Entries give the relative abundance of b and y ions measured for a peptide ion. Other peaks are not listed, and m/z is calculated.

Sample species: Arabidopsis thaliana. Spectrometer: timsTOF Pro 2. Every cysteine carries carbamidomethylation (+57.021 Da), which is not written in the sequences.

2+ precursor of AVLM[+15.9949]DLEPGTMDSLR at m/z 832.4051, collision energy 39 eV
BEGIN PEAKS
m_z=431.232 | int=100 | ion=b4
m_z=490.262 | int=59 | ion=y4
m_z=546.259 | int=32 | ion=b5
m_z=621.302 | int=31 | ion=y5
m_z=659.343 | int=39 | ion=b6
m_z=779.372 | int=19 | ion=y7
m_z=788.386 | int=41 | ion=b7
m_z=876.424 | int=48 | ion=y8
m_z=1005.467 | int=43 | ion=y9
m_z=1043.508 | int=32 | ion=b10
m_z=1118.551 | int=31 | ion=y10
m_z=1233.578 | int=22 | ion=y11
m_z=1493.697 | int=16 | ion=y13
END PEAKS

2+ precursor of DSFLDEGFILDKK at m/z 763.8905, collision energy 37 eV
BEGIN PEAKS
m_z=275.208 | int=56 | ion=y2
m_z=350.135 | int=75 | ion=b3
m_z=463.219 | int=38 | ion=b4
m_z=503.319 | int=100 | ion=y4
m_z=616.403 | int=30 | ion=y5
m_z=707.288 | int=52 | ion=b6
m_z=763.471 | int=54 | ion=y6
m_z=764.310 | int=80 | ion=b7
m_z=820.493 | int=79 | ion=y7
m_z=911.378 | int=92 | ion=b8
m_z=949.535 | int=10 | ion=y8
m_z=1064.562 | int=42 | ion=y9
m_z=1137.546 | int=42 | ion=b10
m_z=1177.646 | int=54 | ion=y10
END PEAKS

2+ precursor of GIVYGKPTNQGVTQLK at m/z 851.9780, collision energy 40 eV
BEGIN PEAKS
m_z=270.181 | int=100 | ion=b3
m_z=433.245 | int=58 | ion=b4
m_z=489.303 | int=97 | ion=y4
m_z=588.372 | int=40 | ion=y5
m_z=645.393 | int=70 | ion=y6
m_z=773.452 | int=65 | ion=y7
m_z=1085.595 | int=83 | ion=y10
m_z=1214.653 | int=73 | ion=b12
END PEAKS

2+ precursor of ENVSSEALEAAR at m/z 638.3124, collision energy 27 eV
BEGIN PEAKS
m_z=244.093 | int=35 | ion=b2
m_z=246.156 | int=21 | ion=y2
m_z=317.193 | int=26 | ion=y3
m_z=343.161 | int=27 | ion=b3
m_z=430.193 | int=26 | ion=b4
m_z=446.236 | int=55 | ion=y4
m_z=517.225 | int=19 | ion=b5
m_z=559.320 | int=26 | ion=y5
m_z=630.357 | int=72 | ion=y6
m_z=646.268 | int=23 | ion=b6
m_z=717.305 | int=11 | ion=b7
m_z=759.400 | int=31 | ion=y7
m_z=830.389 | int=16 | ion=b8
m_z=846.432 | int=97 | ion=y8
m_z=933.464 | int=100 | ion=y9
m_z=959.432 | int=10 | ion=b9
m_z=1032.532 | int=25 | ion=y10
m_z=1101.506 | int=6 | ion=b11
m_z=1146.575 | int=7 | ion=y11
END PEAKS